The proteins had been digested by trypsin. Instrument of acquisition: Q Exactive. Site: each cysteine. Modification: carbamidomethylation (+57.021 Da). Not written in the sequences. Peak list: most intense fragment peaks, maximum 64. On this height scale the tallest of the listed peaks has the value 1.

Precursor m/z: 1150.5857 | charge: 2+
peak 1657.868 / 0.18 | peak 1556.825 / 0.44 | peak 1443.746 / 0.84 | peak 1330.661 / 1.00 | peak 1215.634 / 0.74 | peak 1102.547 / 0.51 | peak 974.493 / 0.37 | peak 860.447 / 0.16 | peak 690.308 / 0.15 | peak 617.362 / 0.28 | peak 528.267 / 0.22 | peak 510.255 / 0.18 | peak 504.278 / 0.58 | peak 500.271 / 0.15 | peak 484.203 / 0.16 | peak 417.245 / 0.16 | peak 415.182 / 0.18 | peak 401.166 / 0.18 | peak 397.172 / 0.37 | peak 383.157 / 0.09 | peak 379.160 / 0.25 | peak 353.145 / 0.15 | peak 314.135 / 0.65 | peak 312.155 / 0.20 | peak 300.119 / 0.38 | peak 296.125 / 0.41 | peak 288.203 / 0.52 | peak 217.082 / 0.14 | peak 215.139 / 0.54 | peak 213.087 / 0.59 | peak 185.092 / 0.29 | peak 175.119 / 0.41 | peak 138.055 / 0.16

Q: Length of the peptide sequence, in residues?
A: 20 residues long.

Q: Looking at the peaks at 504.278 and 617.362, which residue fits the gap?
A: The interval measures 113.084 and matches leucine or isoleucine (L/I), residue mass 113.084.

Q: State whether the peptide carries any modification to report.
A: No modifications to list.

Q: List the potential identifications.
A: EISPDTTLLDLQNNEISELR (0.99)

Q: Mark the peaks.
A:
ion	m/z
y1	175.119
internal SP	185.092
internal PD	213.087
a2	215.139
internal DT	217.082
y2	288.203
internal PDT-H2O	296.125
internal SPD	300.119
b3-H2O	312.155
internal PDT	314.135
internal SPDT	401.166
internal PDTT	415.182
y3	417.245
y4	504.278
internal PDTTL	528.267
y5	617.362
y7	860.447
y8	974.493
y9	1102.547
y10	1215.634
y11	1330.661
y12	1443.746
y13	1556.825
y14	1657.868